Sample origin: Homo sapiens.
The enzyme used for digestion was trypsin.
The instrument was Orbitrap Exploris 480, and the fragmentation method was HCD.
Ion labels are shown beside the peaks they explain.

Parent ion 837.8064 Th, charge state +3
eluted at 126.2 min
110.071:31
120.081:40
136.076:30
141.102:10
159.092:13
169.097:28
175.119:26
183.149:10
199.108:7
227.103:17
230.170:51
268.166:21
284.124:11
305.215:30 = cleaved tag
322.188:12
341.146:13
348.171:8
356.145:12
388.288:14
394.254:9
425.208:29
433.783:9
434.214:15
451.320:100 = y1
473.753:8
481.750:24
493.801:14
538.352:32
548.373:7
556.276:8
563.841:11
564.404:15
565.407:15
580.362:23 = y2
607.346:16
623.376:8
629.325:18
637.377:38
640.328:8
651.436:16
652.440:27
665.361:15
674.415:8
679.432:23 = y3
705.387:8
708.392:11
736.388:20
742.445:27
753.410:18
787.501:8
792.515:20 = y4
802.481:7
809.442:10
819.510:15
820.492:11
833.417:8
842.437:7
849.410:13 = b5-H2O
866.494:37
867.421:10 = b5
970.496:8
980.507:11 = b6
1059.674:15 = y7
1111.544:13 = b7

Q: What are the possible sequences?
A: (+304.21)-ENM(+15.99)ATLMVLEPAVIVEK(+304.21)
Posterior probability: 0.99
Alternatives: nothing close